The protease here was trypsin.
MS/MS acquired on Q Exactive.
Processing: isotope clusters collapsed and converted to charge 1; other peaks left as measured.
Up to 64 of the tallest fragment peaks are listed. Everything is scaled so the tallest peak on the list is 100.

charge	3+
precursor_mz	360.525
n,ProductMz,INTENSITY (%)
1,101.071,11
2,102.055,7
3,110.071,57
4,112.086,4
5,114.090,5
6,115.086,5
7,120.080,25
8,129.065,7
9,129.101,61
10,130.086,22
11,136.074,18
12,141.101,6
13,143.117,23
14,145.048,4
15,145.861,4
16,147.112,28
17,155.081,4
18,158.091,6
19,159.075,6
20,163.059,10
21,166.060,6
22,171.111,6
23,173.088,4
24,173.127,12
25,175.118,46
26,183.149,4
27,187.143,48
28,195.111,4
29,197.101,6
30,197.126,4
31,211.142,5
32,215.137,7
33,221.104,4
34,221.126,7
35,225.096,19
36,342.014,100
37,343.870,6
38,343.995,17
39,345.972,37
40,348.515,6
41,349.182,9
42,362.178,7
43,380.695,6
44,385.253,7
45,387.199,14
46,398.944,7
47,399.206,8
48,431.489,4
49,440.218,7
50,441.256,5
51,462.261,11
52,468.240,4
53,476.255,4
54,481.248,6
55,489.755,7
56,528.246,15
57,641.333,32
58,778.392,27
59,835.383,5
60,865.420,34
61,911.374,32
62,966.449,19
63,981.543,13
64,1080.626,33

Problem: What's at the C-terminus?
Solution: Arginine (R)

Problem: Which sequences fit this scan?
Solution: TLSHLESHR
Assignment confidence: almost certain, 99%
Not ruled out: none close

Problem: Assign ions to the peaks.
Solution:
* 102.06 = imm E
* 110.07 = imm H
* 112.09 = imm R-NH3
* 158.09 = y1-NH3
* 175.12 = y1
* 187.14 = a2
* 197.13 = b2-H2O
* 215.14 = b2
* 380.70 = y6-H2O++
* 399.21 = y3
* 481.25 = y8-NH3++
* 489.76 = y8++
* 528.25 = y4
* 641.33 = y5
* 778.39 = y6
* 865.42 = y7

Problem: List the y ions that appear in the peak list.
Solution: y1, y3, y4, y5, y6, y7 and y8.

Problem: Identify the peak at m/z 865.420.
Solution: What appears at m/z 865.420 is y7, namely the last 7 residues (SHLESHR), charge 1+.